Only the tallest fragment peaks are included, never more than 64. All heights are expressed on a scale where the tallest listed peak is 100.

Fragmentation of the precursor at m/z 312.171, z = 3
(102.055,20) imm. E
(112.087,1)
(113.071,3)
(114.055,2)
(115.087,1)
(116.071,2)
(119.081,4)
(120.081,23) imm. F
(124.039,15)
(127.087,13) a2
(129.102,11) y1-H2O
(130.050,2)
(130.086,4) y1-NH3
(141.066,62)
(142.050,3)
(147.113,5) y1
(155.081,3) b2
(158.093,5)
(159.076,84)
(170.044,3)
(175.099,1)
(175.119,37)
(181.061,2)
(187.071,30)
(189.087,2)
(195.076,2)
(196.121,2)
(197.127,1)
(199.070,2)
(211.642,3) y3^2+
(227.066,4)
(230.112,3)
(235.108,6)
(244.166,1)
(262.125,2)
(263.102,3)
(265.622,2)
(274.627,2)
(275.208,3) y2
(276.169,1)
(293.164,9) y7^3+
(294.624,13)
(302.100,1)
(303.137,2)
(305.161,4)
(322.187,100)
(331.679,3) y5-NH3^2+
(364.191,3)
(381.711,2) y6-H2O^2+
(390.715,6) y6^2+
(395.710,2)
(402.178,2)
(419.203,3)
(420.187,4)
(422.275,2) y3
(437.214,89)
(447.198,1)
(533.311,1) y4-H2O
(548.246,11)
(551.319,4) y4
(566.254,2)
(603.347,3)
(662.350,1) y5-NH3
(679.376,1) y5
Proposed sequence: GPTQEFKK 0.90
Modifications: none
Calculated mass: 933.4920 Da
Neutral mass: 933.491 Da

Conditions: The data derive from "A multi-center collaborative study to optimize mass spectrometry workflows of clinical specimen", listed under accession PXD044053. Source organism: Homo sapiens. Digestion was done with trypsin. MS/MS fragmentation: HCD.